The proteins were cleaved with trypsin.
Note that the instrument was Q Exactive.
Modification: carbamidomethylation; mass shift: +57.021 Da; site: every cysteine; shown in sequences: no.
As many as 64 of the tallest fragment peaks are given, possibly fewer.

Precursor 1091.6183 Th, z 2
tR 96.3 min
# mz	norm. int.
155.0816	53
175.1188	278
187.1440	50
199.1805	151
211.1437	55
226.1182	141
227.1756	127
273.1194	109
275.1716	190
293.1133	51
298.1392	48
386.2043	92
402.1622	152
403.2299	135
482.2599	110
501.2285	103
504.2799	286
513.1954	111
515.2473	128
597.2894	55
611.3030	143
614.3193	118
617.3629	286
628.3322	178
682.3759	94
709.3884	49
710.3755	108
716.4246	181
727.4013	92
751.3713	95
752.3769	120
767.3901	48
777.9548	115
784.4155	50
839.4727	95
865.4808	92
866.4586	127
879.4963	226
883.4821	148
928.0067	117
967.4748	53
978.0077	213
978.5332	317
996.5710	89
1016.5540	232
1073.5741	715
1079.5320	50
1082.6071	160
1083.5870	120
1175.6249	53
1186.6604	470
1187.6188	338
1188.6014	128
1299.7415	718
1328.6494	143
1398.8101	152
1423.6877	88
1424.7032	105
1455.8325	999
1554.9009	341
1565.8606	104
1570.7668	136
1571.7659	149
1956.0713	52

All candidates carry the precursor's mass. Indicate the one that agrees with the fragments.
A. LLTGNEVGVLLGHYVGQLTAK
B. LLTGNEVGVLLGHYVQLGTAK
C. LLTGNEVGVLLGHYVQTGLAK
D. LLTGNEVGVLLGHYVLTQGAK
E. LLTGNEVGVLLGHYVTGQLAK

D = LLTGNEVGVLLGHYVLTQGAK. How many b and y ions does each candidate match? 21 for A, 21 for B, 21 for C, 24 for D and 21 for E.

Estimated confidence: 99%
Assignments: y3+ +GAK at 275.1716; y4+ +Q at 403.2299; y5+ +T at 504.2799; y6+ +L at 617.3629; y7+ +V at 716.4246; y8+ +Y at 879.4963; y9+ +H at 1016.5540; y10+ +G at 1073.5741; y11+ +L at 1186.6604; y12+ +L at 1299.7415; y13+ +V at 1398.8101; y14+ +G at 1455.8325; y15+ +V at 1554.9009; y15++ at 777.9548; y18++ +GNE at 928.0067; y19+ +T at 1956.0713; y19++ at 978.5332; b2+ +LL at 227.1756; b6+ at 628.3322; b7+ +V at 727.4013; b8+ +G at 784.4155; b9+ +V at 883.4821; b10+ +L at 996.5710; b15+ at 1565.8606; y4-NH3+ at 386.2043; b5-NH3+ at 482.2599; b6-NH3+ at 611.3030; b7-H2O+ at 709.3884; b7-NH3+ at 710.3755; b8-NH3+ at 767.3901; b9-H2O+ at 865.4808; b9-NH3+ at 866.4586; a2+ at 199.1805; parent-H2O++ at 1082.6071; internal TGN at 273.1194; internal TGNE at 402.1622